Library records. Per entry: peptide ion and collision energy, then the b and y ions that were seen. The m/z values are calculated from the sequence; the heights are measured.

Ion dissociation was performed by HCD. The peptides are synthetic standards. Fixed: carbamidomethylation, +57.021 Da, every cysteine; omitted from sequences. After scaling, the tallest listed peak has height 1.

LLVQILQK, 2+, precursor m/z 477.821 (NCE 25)
147.113[0.08] y1
227.175[0.67] b2
275.171[0.08] y2
326.244[0.06] b3
364.737[0.17] y6(2+)
388.255[0.10] y3
421.279[0.05] y7(2+)
454.302[0.06] b4
501.340[0.14] y4
567.386[0.04] b5
629.398[0.30] y5
680.471[0.02] b6
728.466[1.00] y6
841.551[0.15] y7

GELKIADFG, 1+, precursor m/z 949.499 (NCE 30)
187.071[0.16] b2
223.108[0.04] y2
300.155[0.41] b3
428.250[0.37] b4
541.334[1.00] b5
612.372[0.39] b6
650.351[0.15] y6
727.398[0.26] b7
763.435[0.11] y7
874.467[0.17] b8

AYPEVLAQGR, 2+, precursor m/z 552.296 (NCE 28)
232.140[0.01] y2
235.108[0.04] b2
360.199[0.02] y3
431.236[0.09] y4
435.246[1.00] y8(2+)
516.777[0.02] y9(2+)
544.320[0.12] y5
643.389[0.15] y6
772.431[0.06] y7
869.484[0.20] y8

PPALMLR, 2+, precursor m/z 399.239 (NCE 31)
175.119[0.10] y1
195.113[0.02] b2
266.150[0.01] b3
288.203[0.03] y2
350.712[0.46] y6(2+)
419.243[0.09] y3
510.274[0.02] b5
532.328[0.26] y4
603.365[0.46] y5
700.417[1.00] y6

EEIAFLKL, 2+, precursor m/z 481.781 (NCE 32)
132.102[0.08] y1
259.092[0.48] b2
260.197[1.00] y2
372.177[0.08] b3
373.281[0.31] y3
520.349[0.52] y4
591.386[0.66] y5
704.471[0.23] y6
833.513[0.08] y7

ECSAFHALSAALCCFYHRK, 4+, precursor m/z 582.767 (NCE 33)
147.113[0.13] y1
220.640[0.06] y3(2+)
290.081[0.12] b2
302.172[0.07] y4(2+)
303.214[0.31] y2
366.642[0.07] b6(2+)
375.706[0.05] y5(2+)
395.188[0.03] y8(3+)
440.273[0.46] y3
455.721[0.15] y6(2+)
535.737[0.57] y7(2+)
578.617[0.77] y14(3+)
592.279[0.43] y8(2+)
603.336[0.45] y4
627.640[0.23] y15(3+)
627.797[0.55] y9(2+)
651.319[0.16] y16(3+)
663.316[0.38] y10(2+)
680.329[0.66] y17(3+)
706.832[0.92] y11(2+)
733.673[0.06] y18(3+)
750.405[0.41] y5
763.374[0.63] y12(2+)
798.892[1.00] y13(2+)
867.422[0.28] y14(2+)
910.435[0.64] y6
940.956[0.07] y15(2+)
1070.466[0.58] y7
1183.550[0.18] y8
1254.587[0.10] y9
1412.656[0.03] y11

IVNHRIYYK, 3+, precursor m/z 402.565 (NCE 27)
147.113[0.08] y1
213.160[0.06] b2
310.176[0.09] y2
310.685[0.02] b5(2+)
367.227[0.02] b6(2+)
371.716[0.02] y5(2+)
440.245[0.14] y6(2+)
448.759[0.05] b7(2+)
473.239[0.03] y3
497.267[0.83] y7(2+)
530.290[0.02] b8(2+)
546.801[1.00] y8(2+)
586.324[0.02] y4
620.363[0.02] b5
742.425[0.03] y5
879.484[0.03] y6